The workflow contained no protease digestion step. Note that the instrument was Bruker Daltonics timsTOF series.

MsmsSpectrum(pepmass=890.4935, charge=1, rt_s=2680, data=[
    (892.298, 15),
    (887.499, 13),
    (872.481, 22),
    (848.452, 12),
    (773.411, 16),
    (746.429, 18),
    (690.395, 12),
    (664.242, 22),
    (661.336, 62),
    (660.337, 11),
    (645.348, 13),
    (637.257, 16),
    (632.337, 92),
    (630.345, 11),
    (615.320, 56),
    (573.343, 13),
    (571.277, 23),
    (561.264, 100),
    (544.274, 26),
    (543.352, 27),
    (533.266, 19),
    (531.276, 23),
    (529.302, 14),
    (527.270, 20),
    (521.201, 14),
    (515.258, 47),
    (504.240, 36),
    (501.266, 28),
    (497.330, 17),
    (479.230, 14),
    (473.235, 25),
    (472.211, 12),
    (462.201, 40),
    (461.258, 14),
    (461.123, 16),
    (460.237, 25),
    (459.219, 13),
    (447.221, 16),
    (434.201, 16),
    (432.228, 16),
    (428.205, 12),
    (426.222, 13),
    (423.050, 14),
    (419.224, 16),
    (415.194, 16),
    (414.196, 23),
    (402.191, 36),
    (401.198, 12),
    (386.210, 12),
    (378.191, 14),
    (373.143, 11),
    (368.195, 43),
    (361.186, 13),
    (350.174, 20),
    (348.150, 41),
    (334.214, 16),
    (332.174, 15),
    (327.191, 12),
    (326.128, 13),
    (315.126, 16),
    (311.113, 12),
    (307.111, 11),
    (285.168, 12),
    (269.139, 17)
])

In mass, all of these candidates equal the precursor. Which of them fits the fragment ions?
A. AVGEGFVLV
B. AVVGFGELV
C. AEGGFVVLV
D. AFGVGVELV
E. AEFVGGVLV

E, namely AEFVGGVLV. Match counts for b and y ions: 4 for A, 4 for B, 6 for C, 4 for D and 8 for E.

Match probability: 99%
Peak identities:
348.150 b3
419.224 a4
447.221 b4
504.240 b5
533.266 a6
543.352 y6
561.264 b6
632.337 a7
660.337 b7
690.395 y7
773.411 b8
872.481 p-18